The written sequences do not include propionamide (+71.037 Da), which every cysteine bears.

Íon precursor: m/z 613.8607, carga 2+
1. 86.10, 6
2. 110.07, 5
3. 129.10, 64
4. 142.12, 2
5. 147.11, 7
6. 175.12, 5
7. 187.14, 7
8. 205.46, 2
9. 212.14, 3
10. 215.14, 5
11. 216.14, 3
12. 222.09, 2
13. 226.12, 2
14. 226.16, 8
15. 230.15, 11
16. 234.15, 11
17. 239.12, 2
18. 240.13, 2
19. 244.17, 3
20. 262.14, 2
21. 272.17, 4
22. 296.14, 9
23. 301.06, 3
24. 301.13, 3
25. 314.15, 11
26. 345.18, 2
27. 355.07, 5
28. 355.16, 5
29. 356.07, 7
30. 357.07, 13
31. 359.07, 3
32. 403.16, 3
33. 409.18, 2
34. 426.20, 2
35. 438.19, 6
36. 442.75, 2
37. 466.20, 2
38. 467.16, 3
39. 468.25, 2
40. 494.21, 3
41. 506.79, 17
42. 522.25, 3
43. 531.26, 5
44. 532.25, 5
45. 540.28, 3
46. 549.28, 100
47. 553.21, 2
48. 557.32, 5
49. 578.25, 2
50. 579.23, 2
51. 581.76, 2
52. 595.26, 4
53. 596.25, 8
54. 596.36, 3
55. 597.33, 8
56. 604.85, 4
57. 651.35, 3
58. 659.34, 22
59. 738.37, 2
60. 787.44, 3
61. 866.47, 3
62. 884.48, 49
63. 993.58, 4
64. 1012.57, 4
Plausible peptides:
1) LTKPKPQAESK 0.99
Formula: C54H95N15O17 | Calculated mass: 1225.7030 Da | Precursor error: +3.1 ppm | Explained intensity: 44% | Backbone bonds with an ion: 7 of 10 | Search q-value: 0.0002 | Protein match: Pleiotrophin (PTN, P21246) | Position in protein: 144-154 | Organism: Homo sapiens | Order not fixed by the main ion series: P6-E9
Peak identities:
147.11,y1
234.15,y2
659.34,y6
787.44,y7
884.48,y8
442.75,y8++
1012.57,y9
506.79,y9++
557.32,y10++
215.14,b2
993.58,b9
129.10,y1-H2O
216.14,y2-H2O
345.18,y3-H2O
866.47,y8-H2O
187.14,a2
604.85,p-H2O++
426.20,int(PQAE)
651.35,int(PKPQAE)
86.10,imm L/I

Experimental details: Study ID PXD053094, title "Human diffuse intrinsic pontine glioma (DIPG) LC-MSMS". Sample from Homo sapiens. Sample details: material: anti-Flag immunoprecipitate from whole-cell lysate; extract: Flag affinity pull-down, SDS-PAGE gel bands. Enzyme used for proteolysis: trypsin. Fragmentation was carried out by HCD, with Q Exactive HF as the instrument.